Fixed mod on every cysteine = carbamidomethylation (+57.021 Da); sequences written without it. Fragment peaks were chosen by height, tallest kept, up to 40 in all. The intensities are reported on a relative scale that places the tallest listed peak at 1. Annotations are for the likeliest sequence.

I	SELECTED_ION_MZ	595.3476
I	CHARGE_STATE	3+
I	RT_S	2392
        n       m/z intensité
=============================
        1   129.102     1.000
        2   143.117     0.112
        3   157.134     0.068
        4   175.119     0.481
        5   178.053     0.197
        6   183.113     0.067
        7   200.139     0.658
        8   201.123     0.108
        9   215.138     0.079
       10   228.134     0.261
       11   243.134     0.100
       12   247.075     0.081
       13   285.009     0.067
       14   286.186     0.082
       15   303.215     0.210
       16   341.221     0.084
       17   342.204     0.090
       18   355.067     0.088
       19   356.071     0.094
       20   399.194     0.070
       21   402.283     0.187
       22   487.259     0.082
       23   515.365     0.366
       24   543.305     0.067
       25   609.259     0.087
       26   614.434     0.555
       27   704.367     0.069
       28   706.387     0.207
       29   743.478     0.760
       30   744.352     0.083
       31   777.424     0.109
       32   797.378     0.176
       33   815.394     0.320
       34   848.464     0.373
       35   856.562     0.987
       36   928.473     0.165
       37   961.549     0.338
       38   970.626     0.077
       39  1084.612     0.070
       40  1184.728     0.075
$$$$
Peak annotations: 175.119 = y1; 183.113 = b2-NH3; 200.139 = b2; 215.138 = internal-TI; 243.134 = internal-IE; 286.186 = y2-NH3; 303.215 = y2; 342.204 = internal-IEV; 399.194 = b8-H2O^2; 402.283 = y3; 515.365 = y4; 614.434 = y5; 706.387 = y12-NH3^2; 743.478 = y6; 797.378 = b8-H2O; 815.394 = b8; 856.562 = y7; 928.473 = b9; 1184.728 = y10
Shortlist:
1. AKGVDENTIIEVLVKR	near certain
Modifications: none
Chemical formula: C78H138N22O25
Monoisotopic mass: 1783.0203 Da
Share of listed intensity explained: 62%
Backbone bonds with an ion: 10 of 15
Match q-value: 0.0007
Source protein: Annexin (LOC106585707, A0A1S3PH49)
Protein positions: 49-64
Species: Salmo salar
Precursor neutral mass: 1783.021 Da

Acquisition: Organism: Salmo salar. Recorded for this sample: material: skin mucus; time: 7 weeks of feeding. Digestion protease: trypsin. Fragmentation was carried out by HCD, with Q Exactive as the instrument.